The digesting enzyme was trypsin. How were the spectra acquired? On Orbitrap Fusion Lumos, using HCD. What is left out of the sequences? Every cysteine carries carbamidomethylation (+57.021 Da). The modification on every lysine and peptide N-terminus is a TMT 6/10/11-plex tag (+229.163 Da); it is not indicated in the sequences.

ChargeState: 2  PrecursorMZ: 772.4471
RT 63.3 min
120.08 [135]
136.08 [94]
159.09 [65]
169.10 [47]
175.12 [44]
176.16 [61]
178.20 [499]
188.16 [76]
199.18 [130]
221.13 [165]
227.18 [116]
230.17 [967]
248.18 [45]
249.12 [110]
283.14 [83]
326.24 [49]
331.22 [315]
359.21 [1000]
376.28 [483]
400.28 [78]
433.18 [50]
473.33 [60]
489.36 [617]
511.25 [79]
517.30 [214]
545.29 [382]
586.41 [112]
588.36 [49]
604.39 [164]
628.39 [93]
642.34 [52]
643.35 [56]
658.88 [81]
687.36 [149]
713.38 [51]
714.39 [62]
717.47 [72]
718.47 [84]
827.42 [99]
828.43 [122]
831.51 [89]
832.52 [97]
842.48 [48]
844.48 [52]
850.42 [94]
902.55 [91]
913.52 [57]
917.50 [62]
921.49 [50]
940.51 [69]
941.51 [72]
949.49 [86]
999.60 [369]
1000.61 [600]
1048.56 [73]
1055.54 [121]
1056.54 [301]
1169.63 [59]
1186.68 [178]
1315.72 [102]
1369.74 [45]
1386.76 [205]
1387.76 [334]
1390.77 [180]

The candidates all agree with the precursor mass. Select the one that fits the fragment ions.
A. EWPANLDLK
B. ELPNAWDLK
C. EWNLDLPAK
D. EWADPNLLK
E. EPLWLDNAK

Pick A, EWPANLDLK. Number of matched b and y ions: 14 for A, 6 for B, 4 for C, 6 for D and 2 for E.

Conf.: confident
Interpreted peaks: 359.21: b1, 230.17: intact tag, 489.36: y2, 376.28: y1, 545.29: b2, 999.60: y7, 331.22: a1, 517.30: a2, 604.39: y3, 1055.54: b7, 827.42: b5, 902.55: y6, 831.51: y5, 283.14: int. PAN, 511.25: int. PANLD, 941.51: b6 iso1, 717.47: y4, 940.51: b6, 159.09: Imm-W, 642.34: b3, 713.38: b4